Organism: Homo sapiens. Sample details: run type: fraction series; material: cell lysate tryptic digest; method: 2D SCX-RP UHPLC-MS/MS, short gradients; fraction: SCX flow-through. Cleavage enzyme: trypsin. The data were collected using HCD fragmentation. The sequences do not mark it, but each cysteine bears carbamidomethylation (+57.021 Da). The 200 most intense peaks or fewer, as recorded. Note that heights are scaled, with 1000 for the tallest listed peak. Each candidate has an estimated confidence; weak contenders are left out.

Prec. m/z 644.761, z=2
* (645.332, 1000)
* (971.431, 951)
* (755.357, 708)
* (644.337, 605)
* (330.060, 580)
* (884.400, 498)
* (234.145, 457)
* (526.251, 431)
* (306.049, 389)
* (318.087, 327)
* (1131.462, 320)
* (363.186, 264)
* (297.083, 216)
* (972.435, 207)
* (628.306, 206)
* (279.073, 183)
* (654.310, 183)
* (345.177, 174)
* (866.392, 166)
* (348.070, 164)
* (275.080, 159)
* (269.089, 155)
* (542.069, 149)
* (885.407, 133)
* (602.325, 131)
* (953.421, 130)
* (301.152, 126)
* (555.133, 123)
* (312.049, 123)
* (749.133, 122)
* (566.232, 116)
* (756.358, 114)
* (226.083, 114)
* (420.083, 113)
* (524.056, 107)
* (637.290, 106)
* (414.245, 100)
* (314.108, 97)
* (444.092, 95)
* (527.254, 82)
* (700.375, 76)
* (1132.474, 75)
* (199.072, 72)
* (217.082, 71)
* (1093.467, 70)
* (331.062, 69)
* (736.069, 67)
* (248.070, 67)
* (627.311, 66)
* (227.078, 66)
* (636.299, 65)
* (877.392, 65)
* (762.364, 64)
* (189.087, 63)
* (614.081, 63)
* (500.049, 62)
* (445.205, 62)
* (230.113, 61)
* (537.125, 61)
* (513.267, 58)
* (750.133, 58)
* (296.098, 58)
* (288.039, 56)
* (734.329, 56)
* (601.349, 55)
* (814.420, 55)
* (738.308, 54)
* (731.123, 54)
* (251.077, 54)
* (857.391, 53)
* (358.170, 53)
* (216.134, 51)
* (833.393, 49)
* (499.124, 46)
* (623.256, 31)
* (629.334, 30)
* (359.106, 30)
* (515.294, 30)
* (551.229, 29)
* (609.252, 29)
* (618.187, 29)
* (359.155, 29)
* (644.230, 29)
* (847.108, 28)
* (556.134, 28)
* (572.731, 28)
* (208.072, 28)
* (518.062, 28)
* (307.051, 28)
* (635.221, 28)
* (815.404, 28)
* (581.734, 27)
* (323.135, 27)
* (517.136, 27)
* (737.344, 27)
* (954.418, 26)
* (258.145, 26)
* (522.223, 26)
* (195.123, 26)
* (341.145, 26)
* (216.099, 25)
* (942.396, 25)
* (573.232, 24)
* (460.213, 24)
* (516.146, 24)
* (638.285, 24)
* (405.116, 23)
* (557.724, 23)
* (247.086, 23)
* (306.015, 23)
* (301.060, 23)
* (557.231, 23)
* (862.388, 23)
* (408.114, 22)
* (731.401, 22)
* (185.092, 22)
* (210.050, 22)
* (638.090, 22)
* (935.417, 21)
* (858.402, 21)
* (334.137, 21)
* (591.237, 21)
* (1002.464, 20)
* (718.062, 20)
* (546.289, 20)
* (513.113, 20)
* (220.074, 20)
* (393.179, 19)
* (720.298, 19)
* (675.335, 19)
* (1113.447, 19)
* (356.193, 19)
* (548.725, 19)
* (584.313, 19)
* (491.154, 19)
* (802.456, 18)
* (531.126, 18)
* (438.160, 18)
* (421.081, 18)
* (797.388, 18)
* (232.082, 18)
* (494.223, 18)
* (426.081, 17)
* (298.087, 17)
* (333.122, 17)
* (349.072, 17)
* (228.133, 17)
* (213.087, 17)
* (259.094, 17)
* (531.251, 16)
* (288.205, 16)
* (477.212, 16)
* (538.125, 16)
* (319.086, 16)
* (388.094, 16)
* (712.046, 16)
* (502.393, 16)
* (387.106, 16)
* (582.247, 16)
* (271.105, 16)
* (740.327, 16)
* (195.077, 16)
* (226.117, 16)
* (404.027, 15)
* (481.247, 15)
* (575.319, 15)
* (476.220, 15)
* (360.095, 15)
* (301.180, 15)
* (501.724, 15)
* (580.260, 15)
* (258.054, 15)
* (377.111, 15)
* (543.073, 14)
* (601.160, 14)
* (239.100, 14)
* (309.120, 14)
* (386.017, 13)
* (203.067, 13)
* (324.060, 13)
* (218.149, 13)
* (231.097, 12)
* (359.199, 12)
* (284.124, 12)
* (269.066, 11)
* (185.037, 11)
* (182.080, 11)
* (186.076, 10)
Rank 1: (carb)-NCSETQYESK (0.99)
Mods: carbamylation on the N-terminus | Molecular formula: C50H77N15O23S | Explained intensity: 42% | Protein match: 14-3-3 protein gamma (YWHAG, P61981) | Residues the ladder does not order: S9-K10
Ion assignments: 189.087 [SE-CO internal]; 199.072 [SE-H2O internal]; 213.087 [ET-H2O internal]; 216.134 [y2-H2O+]; 217.082 [SE internal]; 220.074 [CS-CO internal]; 230.113 [TQ internal]; 231.097 [ET internal]; 234.145 [y2+]; 248.070 [CS internal]; 301.060 [b2-NH3+]; 318.087 [b2+]; 341.145 [ETQ-H2O internal]; 345.177 [y3-H2O+]; 359.155 [ETQ internal]; 363.186 [y3+]; 377.111 [CSE internal]; 387.106 [b3-H2O+]; 388.094 [b3-NH3+]; 393.179 [TQY internal]; 405.116 [b3+]; 477.212 [y8-H2O++]; 516.146 [b4-H2O+]; 517.136 [b4-NH3+]; 522.223 [ETQY internal]; 526.251 [y4+]; 527.254 [y4+ iso1]; 557.231 [y9-H2O++]; 557.724 [y9-NH3++]; 566.232 [y9++]; 618.187 [b5-NH3+]; 636.299 [y5-H2O+]; 654.310 [y5+]; 737.344 [y6-H2O+]; 755.357 [y6+]; 756.358 [y6+ iso1]; 866.392 [y7-H2O+]; 884.400 [y7+]; 885.407 [y7+ iso1]; 953.421 [y8-H2O+]; 954.418 [y8-H2O+ iso1]; 971.431 [y8+]; 972.435 [y8+ iso1]; 1113.447 [y9-H2O+]; 1131.462 [y9+]; 1132.474 [y9+ iso1]